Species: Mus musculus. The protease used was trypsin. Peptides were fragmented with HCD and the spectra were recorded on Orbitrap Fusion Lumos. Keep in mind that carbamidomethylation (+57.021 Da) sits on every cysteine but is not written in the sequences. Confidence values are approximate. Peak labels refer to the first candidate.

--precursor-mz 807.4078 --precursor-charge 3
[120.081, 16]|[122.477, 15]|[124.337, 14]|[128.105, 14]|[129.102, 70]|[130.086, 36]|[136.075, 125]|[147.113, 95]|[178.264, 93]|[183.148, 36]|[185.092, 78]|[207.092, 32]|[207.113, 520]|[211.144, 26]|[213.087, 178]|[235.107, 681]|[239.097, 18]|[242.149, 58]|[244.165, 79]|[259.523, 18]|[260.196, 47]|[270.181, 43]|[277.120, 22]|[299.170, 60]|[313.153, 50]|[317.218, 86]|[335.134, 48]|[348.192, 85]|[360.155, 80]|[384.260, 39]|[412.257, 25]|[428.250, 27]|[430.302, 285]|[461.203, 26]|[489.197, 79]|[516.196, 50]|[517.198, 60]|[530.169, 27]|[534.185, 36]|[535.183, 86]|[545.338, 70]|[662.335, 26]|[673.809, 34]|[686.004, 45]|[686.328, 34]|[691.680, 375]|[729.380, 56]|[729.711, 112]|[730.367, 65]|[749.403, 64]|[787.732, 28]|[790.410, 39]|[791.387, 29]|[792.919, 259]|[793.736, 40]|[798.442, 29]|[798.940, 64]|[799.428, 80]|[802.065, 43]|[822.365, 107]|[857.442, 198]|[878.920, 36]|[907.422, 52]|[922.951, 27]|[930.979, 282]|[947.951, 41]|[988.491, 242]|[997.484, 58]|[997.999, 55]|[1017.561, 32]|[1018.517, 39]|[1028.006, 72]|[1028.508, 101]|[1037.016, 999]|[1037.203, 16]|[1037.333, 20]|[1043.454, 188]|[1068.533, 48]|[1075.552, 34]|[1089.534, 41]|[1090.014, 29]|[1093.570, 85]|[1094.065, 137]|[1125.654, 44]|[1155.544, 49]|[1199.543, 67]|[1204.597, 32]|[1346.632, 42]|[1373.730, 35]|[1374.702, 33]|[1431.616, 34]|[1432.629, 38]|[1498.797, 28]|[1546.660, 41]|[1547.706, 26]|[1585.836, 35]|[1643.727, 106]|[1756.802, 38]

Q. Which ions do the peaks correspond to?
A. {"y19 2+": 1037.02, "b2": 235.11, "a2": 207.11, "y19 3+": 691.68, "y4": 430.30, "y17 2+": 930.98, "y15 2+": 792.92, "y18 2+": 988.49, "y16 2+": 857.44, "internal PD": 213.09, "imm. Y": 136.08, "y19-NH3 2+": 1028.51, "y1": 147.11, "y3": 317.22, "b3": 348.19, "internal PDF": 360.16, "internal PDFE": 489.20, "internal PD-CO": 185.09, "y19-H2O 2+": 1028.01, "y1-H2O": 129.10, "y14 2+": 749.40, "y2": 260.20, "y10": 1125.65, "internal LP-CO": 183.15, "y1-NH3": 130.09, "internal LP": 211.14, "internal FE": 277.12, "imm. F": 120.08}

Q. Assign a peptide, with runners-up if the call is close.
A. {"AYLPDFESGSNNPVREVDLGLK": "confident"}